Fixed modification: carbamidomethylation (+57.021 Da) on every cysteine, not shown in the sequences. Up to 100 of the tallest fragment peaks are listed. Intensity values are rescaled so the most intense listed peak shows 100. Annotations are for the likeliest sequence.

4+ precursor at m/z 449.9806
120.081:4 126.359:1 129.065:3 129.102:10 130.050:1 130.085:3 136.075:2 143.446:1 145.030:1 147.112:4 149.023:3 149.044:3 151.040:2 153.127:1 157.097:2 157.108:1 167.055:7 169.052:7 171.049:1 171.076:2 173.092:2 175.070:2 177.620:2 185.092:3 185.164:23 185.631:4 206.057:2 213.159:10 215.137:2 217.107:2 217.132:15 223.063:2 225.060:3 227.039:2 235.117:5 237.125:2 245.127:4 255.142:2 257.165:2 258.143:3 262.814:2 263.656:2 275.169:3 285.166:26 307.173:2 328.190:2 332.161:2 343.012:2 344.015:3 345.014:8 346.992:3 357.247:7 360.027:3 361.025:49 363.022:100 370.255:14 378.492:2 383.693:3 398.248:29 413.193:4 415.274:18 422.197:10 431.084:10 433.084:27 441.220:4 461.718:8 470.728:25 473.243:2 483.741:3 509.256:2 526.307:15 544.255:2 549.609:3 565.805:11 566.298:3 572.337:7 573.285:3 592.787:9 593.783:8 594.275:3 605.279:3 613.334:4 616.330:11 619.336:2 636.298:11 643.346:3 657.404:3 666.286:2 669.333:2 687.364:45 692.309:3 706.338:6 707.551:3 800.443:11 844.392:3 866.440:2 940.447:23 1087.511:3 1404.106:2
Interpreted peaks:
y1 147.112
y2 275.169
y5 605.279
y6 706.338
y7^2 422.197
y8 940.447
y8^2 470.728
y9 1087.511
y9^2 544.255
y10^2 592.787
y11^2 636.298
b2 285.166
b3 398.248
b4 526.307
b4^2 263.656
b5 613.334
b5^2 307.173
y1-H2O 129.102
y1-NH3 130.085
y2-NH3 258.143
y4-H2O 473.243
y4-H2O^2 237.125
y7-H2O^2 413.193
y8-H2O^2 461.718
b4-NH3^2 255.142
a3 370.255
internal SPF 332.161
immonium F 120.081
Ranking:
* RQIQSPFPHTNSEQK (99%)
Elemental formula: C77H121N25O25; Mass error: -1.8 ppm; Share of listed intensity explained: 31%; Neutral mass: 1795.893 Da; Order not shown by the fragments: R1-Q2, N11-E13

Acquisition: Biological source: Homo sapiens. Acquired with HCD fragmentation.